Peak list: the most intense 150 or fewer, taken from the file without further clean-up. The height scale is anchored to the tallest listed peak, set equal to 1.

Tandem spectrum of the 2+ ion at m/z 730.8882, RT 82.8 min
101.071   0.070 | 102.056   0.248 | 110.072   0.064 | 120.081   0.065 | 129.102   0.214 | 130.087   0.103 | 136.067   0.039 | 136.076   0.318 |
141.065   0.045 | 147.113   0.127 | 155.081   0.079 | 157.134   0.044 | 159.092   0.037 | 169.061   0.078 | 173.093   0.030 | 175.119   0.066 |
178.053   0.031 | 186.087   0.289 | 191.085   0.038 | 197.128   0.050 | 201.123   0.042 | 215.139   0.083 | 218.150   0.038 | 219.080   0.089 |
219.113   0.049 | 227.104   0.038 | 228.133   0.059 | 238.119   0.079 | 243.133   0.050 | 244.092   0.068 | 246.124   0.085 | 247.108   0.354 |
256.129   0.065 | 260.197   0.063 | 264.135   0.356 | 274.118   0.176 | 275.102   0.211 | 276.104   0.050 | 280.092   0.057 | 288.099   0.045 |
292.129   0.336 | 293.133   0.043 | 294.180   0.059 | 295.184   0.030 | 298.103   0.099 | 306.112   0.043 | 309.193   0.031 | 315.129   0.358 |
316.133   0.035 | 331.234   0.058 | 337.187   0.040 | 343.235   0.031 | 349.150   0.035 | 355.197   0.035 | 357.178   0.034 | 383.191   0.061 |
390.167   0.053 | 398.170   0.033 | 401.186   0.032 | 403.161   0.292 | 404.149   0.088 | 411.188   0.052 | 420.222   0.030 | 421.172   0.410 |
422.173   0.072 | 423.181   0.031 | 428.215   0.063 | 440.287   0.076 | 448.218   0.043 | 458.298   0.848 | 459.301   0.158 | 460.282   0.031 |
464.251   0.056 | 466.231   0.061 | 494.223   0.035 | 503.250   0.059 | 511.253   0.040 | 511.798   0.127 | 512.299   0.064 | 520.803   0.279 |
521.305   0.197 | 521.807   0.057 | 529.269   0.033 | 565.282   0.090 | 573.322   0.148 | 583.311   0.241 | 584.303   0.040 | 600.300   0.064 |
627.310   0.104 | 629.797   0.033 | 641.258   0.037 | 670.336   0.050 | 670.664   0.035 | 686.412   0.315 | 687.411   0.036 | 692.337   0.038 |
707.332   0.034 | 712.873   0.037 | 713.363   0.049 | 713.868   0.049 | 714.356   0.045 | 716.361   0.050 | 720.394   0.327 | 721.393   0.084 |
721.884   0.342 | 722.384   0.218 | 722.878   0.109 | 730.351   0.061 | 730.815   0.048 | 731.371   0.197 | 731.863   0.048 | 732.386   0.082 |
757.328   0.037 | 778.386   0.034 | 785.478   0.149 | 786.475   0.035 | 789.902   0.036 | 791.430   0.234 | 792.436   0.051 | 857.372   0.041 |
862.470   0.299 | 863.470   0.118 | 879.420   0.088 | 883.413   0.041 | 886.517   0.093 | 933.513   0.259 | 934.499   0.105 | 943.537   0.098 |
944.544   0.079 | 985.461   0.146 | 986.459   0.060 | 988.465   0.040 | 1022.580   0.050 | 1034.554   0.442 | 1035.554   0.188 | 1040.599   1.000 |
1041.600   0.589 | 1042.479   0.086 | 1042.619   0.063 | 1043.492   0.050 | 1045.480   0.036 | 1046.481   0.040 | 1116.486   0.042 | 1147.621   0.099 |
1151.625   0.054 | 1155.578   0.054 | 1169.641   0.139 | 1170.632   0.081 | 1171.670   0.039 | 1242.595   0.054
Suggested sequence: QYEPGTVLDPTLK
Match confidence: very high, 99%
Modified residues: none
Mass error: +4.1 ppm
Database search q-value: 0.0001
From protein: DNA topoisomerase 2 (TOP2, P06786)
Location: 656-668
Species: Saccharomyces cerevisiae
Observed mass: 1459.762 Da
Fragment ions: 101.071 = a1; 102.056 = immonium E; 129.102 = y1-H2O; 130.087 = y1-NH3; 136.076 = immonium Y; 147.113 = y1; 155.081 = internal PG; 197.128 = internal TL-H2O; 201.123 = internal TV; 215.139 = internal TL; 227.104 = internal EP; 238.119 = internal PGT-H2O; 256.129 = internal PGT; 260.197 = y2; 264.135 = a2; 274.118 = b2-H2O; 275.102 = b2-NH3; 276.104 = b2-NH3 13C; 292.129 = b2; 293.133 = b2 13C; 343.235 = y3-H2O; 355.197 = internal PGTV; 390.167 = internal YEP; 403.161 = b3-H2O; 404.149 = b3-NH3; 421.172 = b3; 422.173 = b3 13C; 440.287 = y4-H2O; 458.298 = y4; 459.301 = y4 13C; 511.798 = y10-H2O++; 512.299 = y10-H2O++ 13C; 520.803 = y10++; 521.305 = y10++ 13C; 521.807 = y10++ 13C2; 573.322 = y5; 583.311 = internal PGTVLD; 686.412 = y6; 687.411 = y6 13C; 721.884 = parent-H2O++; 722.384 = parent-H2O++ 13C; 785.478 = y7; 786.475 = y7 13C; 886.517 = y8; 985.461 = b9-H2O; 986.459 = b9-H2O 13C; 1022.580 = y10-H2O; 1040.599 = y10; 1041.600 = y10 13C; 1151.625 = y11-H2O; 1169.641 = y11

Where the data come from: The sample is from Saccharomyces cerevisiae. Experimental condition: treatment: anti-FLAG pull-down (bait Xrn1-FLAG); extract: SDS-PAGE in-gel tryptic digest. For digestion, trypsin was used. These are HCD spectra acquired on Q Exactive.